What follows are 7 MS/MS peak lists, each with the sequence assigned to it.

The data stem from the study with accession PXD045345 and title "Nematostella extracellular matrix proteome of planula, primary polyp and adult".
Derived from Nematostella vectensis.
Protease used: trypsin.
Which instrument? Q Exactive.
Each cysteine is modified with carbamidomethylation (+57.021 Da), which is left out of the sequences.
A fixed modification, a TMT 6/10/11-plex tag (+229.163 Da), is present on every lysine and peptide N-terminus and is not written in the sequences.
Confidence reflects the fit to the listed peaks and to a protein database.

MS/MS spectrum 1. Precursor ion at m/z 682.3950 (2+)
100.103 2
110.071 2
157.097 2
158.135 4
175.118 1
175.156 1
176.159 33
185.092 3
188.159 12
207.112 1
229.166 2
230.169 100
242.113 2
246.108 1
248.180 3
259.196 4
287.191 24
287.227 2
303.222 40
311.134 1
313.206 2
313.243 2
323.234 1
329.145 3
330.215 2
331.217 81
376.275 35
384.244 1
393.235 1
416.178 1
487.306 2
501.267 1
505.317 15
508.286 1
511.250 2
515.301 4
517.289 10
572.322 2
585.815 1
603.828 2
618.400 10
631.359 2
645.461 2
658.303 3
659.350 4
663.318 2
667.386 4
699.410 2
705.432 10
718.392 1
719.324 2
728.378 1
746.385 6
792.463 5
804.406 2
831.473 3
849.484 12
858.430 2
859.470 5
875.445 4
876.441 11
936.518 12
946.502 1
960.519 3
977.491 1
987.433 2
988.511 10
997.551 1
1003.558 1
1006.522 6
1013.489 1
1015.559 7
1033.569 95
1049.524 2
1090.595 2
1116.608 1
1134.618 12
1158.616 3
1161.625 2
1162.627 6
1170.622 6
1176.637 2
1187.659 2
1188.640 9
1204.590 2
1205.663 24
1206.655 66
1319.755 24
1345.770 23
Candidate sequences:
1. TPSGSSLEK (confident, 99%)
Theoretical neutral mass: 1362.7760 Da
Mass error: -0.4 ppm
Explained intensity: 59%
Peak labels: int PS-28 157.097, int PS 185.092, intact tag 230.169, int PSG 242.113, a1 303.222, int PSGS 329.145, b1 331.217, y1 376.275, int PSGSS 416.178, a3 487.306, y2 505.317, y8-18^2 508.286, b3 515.301, y8^2 517.289, b4 572.322, y3 618.400, a5 631.359, b5 659.350, y4 705.432, a6 718.392, b6-18 728.378, b6 746.385, y5 792.463, y6-18 831.473, y6 849.484, b7 859.470, y7 936.518, a8 960.519, b8 988.511, y8-18 1015.559, y8 1033.569

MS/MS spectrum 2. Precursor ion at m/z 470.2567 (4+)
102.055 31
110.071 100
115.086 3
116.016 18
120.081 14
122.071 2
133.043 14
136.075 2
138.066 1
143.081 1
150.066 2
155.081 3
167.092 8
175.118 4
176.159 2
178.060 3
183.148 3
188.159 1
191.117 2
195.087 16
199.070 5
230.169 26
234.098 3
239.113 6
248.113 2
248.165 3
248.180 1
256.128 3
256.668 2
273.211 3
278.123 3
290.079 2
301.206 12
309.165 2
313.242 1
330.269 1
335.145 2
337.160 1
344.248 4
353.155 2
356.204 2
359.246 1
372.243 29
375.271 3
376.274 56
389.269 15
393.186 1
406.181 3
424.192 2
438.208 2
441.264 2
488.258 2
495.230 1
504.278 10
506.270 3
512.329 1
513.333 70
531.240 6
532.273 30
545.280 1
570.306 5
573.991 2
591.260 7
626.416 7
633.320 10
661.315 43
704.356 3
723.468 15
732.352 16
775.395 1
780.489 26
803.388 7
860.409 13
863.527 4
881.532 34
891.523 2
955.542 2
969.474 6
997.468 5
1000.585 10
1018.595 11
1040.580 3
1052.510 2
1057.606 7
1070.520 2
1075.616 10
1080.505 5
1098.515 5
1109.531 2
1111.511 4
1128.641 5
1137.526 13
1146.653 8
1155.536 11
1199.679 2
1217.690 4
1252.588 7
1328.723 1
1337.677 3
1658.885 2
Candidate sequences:
1. AACEAAGHTGPLHK (confident, 99%)
Theoretical neutral mass: 1876.9983 Da
Mass error: -0.3 ppm
Explained intensity: 83%
Peak labels: immonium E 102.055, immonium H 110.071, int AA-28 115.086, immonium C(cam) 133.043, int AA 143.081, int GP 155.081, int GH-28 167.092, int GH 195.087, intact tag 230.169, int HT 239.113, int TGP 256.128, a1 273.211, int CE 290.079, b1 301.206, int AAGH 337.160, a2 344.248, int GHTG 353.155, y1-17 359.246, b2 372.243, y1 376.274, int HTGP 393.186, a3 504.278, y2 513.333, b3 532.273, y3 626.416, a4 633.320, b4 661.315, a5 704.356, y4 723.468, b5 732.352, a6 775.395, y5 780.489, b6 803.388, b7 860.409, y6-18 863.527, y6 881.532, a8 969.474, b8 997.468, y7-18 1000.585, y7 1018.595, y8-18 1057.606, a9 1070.520, y8 1075.616, b9-18 1080.505, b9 1098.515, y9-18 1128.641, b10-18 1137.526, y9 1146.653, b10 1155.536, y10-18 1199.679, y10 1217.690, b11 1252.588, y11-18 1328.723

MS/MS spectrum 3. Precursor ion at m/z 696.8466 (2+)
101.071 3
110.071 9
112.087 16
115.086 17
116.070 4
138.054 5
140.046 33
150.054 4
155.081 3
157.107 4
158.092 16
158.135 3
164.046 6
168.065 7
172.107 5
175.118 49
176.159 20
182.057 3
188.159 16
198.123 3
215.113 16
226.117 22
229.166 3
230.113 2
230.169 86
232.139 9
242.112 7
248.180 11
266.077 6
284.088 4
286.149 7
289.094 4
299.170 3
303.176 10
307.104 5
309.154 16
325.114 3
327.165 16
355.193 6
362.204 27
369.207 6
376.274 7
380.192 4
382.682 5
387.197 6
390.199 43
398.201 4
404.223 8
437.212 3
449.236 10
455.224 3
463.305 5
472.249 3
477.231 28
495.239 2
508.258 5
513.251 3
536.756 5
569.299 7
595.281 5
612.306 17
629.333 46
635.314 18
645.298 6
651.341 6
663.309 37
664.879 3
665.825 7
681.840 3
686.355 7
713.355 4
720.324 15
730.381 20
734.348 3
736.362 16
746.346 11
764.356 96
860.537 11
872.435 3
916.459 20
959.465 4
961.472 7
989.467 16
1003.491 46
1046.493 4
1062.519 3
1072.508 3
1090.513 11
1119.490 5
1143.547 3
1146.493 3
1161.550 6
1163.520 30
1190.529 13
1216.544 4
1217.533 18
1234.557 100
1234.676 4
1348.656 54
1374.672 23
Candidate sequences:
1. CSWTPQTAGR (confident, 99%)
Theoretical neutral mass: 1391.6819 Da
Mass error: -2.3 ppm
Explained intensity: 58%
Peak labels: immonium Q 101.071, immonium R-17 112.087, y1-18 157.107, y1-17 158.092, y1 175.118, int PQ-28 198.123, y2-17 215.113, int PQ 226.117, int QT 230.113, intact tag 230.169, y2 232.139, y3-17 286.149, y3 303.176, int TPQ-18 309.154, int TPQ 327.165, a1 362.204, y4-17 387.197, b1 390.199, int PQTA 398.201, y4 404.223, a2 449.236, int PQTAG 455.224, b2 477.231, y6-17 612.306, y6 629.333, a3 635.314, b3-18 645.298, b3 663.309, y7-17 713.355, y7 730.381, a4 736.362, b4-18 746.346, b4 764.356, y8 916.459, a6 961.472, b6 989.467, y9 1003.491, a7 1062.519, b7-18 1072.508, b7 1090.513, b8-18 1143.547, b8 1161.550

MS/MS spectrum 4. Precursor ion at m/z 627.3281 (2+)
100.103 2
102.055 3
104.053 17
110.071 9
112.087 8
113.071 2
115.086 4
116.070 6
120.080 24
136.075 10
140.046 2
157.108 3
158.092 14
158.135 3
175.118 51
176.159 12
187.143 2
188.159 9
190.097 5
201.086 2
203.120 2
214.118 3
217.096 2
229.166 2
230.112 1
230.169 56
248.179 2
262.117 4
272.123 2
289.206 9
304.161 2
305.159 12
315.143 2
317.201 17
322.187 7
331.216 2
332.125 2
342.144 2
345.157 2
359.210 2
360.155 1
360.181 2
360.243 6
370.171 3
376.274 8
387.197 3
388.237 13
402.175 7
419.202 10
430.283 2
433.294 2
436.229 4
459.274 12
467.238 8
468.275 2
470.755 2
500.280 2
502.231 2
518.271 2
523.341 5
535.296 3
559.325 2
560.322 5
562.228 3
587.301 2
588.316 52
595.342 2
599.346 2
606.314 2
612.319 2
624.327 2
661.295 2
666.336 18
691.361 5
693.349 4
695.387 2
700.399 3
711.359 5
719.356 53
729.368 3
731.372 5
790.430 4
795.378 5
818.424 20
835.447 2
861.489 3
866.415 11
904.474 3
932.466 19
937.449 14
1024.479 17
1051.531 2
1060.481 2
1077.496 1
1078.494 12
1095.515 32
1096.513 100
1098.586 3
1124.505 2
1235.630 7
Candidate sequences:
1. SAAEMVNFR (confident, 99%)
Theoretical neutral mass: 1252.6437 Da
Mass error: -1.6 ppm
Explained intensity: 58%
Peak labels: immonium E 102.055, immonium M 104.053, immonium R-17 112.087, immonium F 120.080, y1-18 157.108, y1-17 158.092, y1 175.118, int AE 201.086, int VN 214.118, intact tag 230.169, int NF 262.117, int AAE 272.123, a1 289.206, y2-17 305.159, b1 317.201, y2 322.187, int AEM 332.125, int EMV-18 342.144, int MVN 345.157, int EMV 360.155, a2 360.243, b2 388.237, y3-17 419.202, y3 436.229, b3 459.274, y4-17 518.271, y4 535.296, a4 560.322, b4 588.316, y5 666.336, a5 691.361, b5 719.356, a6 790.430, y6 795.378, b6 818.424, y7 866.415, a7 904.474, b7 932.466, y8 937.449

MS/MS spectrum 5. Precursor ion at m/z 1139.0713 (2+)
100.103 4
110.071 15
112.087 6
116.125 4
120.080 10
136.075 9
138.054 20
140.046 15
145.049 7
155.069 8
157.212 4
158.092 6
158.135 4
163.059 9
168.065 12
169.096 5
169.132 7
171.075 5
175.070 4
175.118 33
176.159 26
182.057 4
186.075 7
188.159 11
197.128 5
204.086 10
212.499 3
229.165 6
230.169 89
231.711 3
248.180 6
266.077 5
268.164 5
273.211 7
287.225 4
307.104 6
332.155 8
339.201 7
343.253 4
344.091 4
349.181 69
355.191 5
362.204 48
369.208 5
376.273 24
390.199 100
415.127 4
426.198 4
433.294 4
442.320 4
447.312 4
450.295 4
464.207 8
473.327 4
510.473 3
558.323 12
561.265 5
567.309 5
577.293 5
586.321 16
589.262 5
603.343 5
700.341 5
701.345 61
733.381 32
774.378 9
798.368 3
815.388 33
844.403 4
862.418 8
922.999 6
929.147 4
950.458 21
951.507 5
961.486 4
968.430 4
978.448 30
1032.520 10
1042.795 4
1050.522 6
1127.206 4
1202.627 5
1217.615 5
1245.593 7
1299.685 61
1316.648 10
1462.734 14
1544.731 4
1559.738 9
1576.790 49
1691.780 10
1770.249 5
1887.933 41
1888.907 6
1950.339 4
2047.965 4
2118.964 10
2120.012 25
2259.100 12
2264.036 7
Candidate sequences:
1. CPVDNYPGLAVEGVLDSSR (confident, 99%)
Theoretical neutral mass: 2276.1310 Da
Mass error: -1.3 ppm
Explained intensity: 66%
Peak labels: immonium R-17 112.087, immonium Y 136.075, y1-17 158.092, int PV-28 169.132, int SS 175.070, y1 175.118, int PV 197.128, intact tag 230.169, int PGL 268.164, y3-17 332.155, int PGLA 339.201, y3 349.181, a1 362.204, b1 390.199, int PVDN 426.198, y4 464.207, a3 558.323, int PGLAVE 567.309, y5 577.293, b3 586.321, int PVDNY 589.262, b4 701.345, y7 733.381, b5-17 798.368, b5 815.388, y8-18 844.403, y8 862.418, a6 950.458, y9 961.486, b6 978.448, y10 1032.520, y12 1202.627, a9 1217.615, b9 1245.593, y13 1299.685, b10 1316.648, y14 1462.734, y15 1576.790, y18 1887.933

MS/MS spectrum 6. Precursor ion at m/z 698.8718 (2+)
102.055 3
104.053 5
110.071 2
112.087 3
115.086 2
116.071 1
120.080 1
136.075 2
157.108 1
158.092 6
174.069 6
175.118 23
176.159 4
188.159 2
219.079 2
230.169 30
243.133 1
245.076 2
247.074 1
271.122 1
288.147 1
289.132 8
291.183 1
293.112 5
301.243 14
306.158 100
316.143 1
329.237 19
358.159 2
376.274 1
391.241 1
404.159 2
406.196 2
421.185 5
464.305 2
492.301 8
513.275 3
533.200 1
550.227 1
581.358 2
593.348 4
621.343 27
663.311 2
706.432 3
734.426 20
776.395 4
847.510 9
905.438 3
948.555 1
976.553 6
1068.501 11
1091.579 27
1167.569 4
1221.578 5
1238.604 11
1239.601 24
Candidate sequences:
1. VYEILEDMR (confident, 99%)
Theoretical neutral mass: 1395.7271 Da
Mass error: +1.4 ppm
Explained intensity: 83%
Peak labels: immonium E 102.055, immonium M 104.053, immonium R-17 112.087, immonium Y 136.075, y1-18 157.108, y1-17 158.092, y1 175.118, int DM-28 219.079, intact tag 230.169, int EI 243.133, int ED 245.076, int DM 247.074, y2-18 288.147, y2-17 289.132, int YE 293.112, a1 301.243, y2 306.158, b1 329.237, int LED 358.159, y3-17 404.159, int YEI 406.196, y3 421.185, a2 464.305, b2 492.301, y4-17 533.200, y4 550.227, a3 593.348, b3 621.343, y5 663.311, a4 706.432, b4 734.426, y6 776.395, b5 847.510, y7 905.438, a6 948.555, b6 976.553, y8 1068.501, b7 1091.579

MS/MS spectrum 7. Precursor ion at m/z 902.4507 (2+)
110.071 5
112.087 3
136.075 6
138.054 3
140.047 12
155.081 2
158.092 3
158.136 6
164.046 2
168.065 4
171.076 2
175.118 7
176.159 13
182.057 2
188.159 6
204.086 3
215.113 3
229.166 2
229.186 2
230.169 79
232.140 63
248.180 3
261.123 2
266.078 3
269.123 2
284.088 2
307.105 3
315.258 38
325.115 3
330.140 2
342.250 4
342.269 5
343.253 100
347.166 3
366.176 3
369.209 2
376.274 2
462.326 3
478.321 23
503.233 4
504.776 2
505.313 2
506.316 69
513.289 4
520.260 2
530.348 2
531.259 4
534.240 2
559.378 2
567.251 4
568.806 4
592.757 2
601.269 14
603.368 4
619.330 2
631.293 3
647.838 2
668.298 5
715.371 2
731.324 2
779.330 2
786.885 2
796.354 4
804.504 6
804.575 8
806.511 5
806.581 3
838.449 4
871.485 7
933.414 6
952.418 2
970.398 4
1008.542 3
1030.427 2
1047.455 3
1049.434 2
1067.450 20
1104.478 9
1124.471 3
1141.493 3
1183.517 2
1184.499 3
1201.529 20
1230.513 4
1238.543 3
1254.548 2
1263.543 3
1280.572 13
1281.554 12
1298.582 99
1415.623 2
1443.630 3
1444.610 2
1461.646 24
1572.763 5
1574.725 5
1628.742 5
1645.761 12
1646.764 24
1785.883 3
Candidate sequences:
1. LYPPGNHQTGYDGR (confident, 99%)
Theoretical neutral mass: 1802.8903 Da
Mass error: -1.9 ppm
Explained intensity: 75%
Peak labels: immonium H 110.071, immonium R-17 112.087, immonium Y 136.075, int PG 155.081, y1-17 158.092, y1 175.118, y2-17 215.113, intact tag 230.169, y2 232.140, int YP 261.123, int PGN 269.123, a1 315.258, y3-17 330.140, b1 343.253, y3 347.166, int PPGN 366.176, a2 478.321, int PPGNH 503.233, b7^2 504.776, b2 506.316, int PGNHQ 534.240, y5 567.251, b8^2 568.806, y11-17^2 592.757, y11^2 601.269, b3 603.368, b9^2 619.330, int PPGNHQ 631.293, b10^2 647.838, y6 668.298, y13^2 731.324, y7-17 779.330, b12^2 786.885, y7 796.354, b6 871.485, y8 933.414, b7 1008.542, y9-17 1030.427, y9 1047.455, y10 1104.478, y11-18 1183.517, y11-17 1184.499, y11 1201.529, y12-18 1280.572, y12-17 1281.554, y12 1298.582, y13-18 1443.630, y13-17 1444.610, y13 1461.646, b12 1572.763